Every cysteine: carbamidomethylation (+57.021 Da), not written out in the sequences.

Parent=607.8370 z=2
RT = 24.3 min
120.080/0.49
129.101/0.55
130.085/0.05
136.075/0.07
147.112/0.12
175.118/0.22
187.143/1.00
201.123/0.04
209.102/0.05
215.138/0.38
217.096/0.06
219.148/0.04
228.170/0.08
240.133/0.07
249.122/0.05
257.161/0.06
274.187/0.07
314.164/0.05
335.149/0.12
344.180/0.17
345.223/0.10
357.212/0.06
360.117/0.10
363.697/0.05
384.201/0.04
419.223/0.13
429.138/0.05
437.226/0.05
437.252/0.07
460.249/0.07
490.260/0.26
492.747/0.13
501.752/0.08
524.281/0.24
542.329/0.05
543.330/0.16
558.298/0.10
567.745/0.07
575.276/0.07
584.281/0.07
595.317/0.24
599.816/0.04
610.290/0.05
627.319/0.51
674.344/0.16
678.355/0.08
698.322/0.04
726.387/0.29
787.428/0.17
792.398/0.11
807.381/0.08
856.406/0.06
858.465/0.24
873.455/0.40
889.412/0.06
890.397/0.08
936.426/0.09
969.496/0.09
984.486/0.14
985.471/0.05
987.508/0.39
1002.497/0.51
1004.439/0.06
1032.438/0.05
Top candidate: VKEALVDDAVR, probability 99%
Mods: none; Elemental formula: C52H91N15O18; Error: -5.9 ppm; Share of listed intensity explained: 18%; From protein: beta-glucosidase (Fjoh_4963, A5FA08); Position in protein: 348-358; Taxon: Flavobacterium johnsoniae; Neutral mass: 1213.659 Da
Annotation: 987.508 -> y9; 858.465 -> y8; 175.118 -> y1; 787.428 -> y7; 674.344 -> y6; 345.223 -> y3; 969.496 -> y9-H2O; 228.170 -> b2; 575.276 -> y5; 274.187 -> y2; 460.249 -> y4; 257.161 -> y2-NH3; 357.212 -> b3

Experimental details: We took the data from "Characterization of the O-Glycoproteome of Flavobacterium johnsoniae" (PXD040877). This sample is of Flavobacterium johnsoniae UW101 origin. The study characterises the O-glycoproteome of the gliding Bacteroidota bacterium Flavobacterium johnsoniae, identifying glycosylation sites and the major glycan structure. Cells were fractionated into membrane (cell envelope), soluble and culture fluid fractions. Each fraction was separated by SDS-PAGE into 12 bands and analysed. The sample: strain: UW101; material: soluble fraction; extract: SDS-PAGE gel bands, trypsin digest. The peptides come from proteins digested with trypsin. The peptides were measured on Orbitrap Fusion Lumos.